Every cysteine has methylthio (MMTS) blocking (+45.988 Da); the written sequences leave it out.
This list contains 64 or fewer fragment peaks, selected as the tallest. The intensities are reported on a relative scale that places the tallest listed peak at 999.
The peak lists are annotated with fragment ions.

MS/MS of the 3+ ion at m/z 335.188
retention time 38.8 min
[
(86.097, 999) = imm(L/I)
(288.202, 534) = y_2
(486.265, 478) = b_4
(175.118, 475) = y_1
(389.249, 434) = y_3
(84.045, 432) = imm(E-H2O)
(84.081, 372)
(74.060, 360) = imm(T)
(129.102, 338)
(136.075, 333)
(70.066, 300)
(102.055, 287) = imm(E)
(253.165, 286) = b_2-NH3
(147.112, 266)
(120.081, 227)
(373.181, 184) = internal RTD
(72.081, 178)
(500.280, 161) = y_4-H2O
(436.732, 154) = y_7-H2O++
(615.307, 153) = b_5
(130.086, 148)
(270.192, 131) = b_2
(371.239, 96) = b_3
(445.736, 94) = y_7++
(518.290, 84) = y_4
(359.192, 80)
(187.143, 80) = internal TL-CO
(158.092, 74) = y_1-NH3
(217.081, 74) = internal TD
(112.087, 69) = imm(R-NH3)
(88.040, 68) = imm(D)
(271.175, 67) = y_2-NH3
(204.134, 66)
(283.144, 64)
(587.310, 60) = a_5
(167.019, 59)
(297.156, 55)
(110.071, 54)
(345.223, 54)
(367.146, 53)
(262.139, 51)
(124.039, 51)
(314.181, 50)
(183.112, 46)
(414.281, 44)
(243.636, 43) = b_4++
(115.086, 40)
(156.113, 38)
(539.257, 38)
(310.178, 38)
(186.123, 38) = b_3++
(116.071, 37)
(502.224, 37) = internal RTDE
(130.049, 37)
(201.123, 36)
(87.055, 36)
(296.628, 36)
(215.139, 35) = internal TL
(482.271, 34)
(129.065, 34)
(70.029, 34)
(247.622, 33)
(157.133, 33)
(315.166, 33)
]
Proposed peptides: {"LRTDETLR": "99%"}
Modified residues: none
Monoisotopic mass: 1002.5458 Da
Share of listed intensity explained: 64%
Bond coverage: 7 of 7
Organism: Saccharomyces cerevisiae
Order not shown by the fragments: none

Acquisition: Sample from Saccharomyces cerevisiae. Sample conditions: material: whole cell lysate, affinity pulldown eluate; medium: YPD; time: mid-exponential phase. The protease here was trypsin. For these measurements the instrument was Q Exactive.